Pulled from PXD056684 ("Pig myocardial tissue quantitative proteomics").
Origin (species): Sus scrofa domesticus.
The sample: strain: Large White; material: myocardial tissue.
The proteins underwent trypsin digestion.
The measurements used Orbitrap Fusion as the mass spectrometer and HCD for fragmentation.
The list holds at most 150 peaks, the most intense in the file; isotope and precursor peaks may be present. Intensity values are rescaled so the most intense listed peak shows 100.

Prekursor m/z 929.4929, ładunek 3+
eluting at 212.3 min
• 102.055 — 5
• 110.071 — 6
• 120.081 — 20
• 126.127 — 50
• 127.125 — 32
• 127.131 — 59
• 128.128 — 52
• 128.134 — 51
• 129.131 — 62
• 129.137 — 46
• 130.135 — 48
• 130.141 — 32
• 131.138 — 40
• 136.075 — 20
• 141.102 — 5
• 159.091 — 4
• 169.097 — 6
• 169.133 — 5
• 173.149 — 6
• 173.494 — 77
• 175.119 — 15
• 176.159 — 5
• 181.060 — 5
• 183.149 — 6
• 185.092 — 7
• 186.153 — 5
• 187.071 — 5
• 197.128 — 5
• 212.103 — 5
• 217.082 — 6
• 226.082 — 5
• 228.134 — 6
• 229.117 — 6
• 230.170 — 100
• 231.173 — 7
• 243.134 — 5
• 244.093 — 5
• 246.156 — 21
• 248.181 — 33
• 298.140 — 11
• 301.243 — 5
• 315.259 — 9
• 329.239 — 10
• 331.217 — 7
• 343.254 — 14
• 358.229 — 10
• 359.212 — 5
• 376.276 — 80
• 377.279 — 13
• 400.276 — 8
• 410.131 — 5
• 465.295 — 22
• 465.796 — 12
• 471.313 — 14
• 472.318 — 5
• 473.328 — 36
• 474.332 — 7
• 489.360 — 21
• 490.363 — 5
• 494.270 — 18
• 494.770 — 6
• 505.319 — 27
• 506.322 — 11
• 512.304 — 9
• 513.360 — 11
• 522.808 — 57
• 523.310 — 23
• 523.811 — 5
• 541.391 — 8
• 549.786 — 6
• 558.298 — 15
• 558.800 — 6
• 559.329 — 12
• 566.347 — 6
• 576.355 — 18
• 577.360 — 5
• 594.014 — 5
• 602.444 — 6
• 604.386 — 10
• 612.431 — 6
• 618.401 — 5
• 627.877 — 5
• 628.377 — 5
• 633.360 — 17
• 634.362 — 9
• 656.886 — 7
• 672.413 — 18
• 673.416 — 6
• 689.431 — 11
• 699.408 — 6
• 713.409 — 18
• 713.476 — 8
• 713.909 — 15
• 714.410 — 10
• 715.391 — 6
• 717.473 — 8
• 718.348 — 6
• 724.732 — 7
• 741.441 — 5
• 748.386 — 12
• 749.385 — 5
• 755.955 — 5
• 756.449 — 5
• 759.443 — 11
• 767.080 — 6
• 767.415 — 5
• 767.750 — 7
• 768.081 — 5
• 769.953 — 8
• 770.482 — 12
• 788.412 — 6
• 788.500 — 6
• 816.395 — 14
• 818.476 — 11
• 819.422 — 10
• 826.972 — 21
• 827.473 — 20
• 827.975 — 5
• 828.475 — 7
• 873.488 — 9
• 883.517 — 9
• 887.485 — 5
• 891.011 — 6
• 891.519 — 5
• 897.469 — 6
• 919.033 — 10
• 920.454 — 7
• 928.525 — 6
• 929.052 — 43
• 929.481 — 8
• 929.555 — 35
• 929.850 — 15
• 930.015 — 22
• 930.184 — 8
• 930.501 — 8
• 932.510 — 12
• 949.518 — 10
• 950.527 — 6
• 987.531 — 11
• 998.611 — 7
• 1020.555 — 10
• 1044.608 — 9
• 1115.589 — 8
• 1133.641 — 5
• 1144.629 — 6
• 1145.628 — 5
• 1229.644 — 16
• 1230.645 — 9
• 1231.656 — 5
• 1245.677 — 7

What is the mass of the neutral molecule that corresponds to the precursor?
2785.457 Da, from (m/z − 1.00728) × 3.

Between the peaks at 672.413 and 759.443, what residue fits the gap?
The gap comes to 87.030. The residue that fits is serine (S), residue mass 87.032.

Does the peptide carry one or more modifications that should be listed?
Yes, the peptide is modified: a TMT 6/10/11-plex tag on the N-terminus, carbamidomethylation on C19 and a TMT 6/10/11-plex tag on K21.

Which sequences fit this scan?
[TMT6plex]-TLDLSNNQLSEIPAELADC[Carbamidomethyl]PK[TMT6plex]
Estimated probability: 99%

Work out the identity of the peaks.
102.055 is imm E, 126.127 is reporter, 127.125 is reporter, 127.131 is reporter, 128.128 is reporter, 128.134 is reporter, 129.131 is reporter, 129.137 is reporter, 130.135 is reporter, 130.141 is reporter, 131.138 is reporter, 230.170 is intact tag, 231.173 is intact tag iso1, 298.140 is int. PAE, 331.217 is b1+, 376.276 is y1+, 377.279 is y1+ iso1, 473.328 is y2+, 474.332 is y2+ iso1, 559.329 is b3+, 633.360 is y3+, 634.362 is y3+ iso1, 672.413 is b4+, 673.416 is b4+ iso1, 741.441 is b5-H2O+, 748.386 is y4+, 749.385 is y4+ iso1, 759.443 is b5+, 819.422 is y5+, 873.488 is b6+, 932.510 is y6+, 987.531 is b7+, 1115.589 is b8+, 1229.644 is y9+, 1230.645 is y9+ iso1, 1231.656 is y9+ iso2

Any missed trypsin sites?
There are none.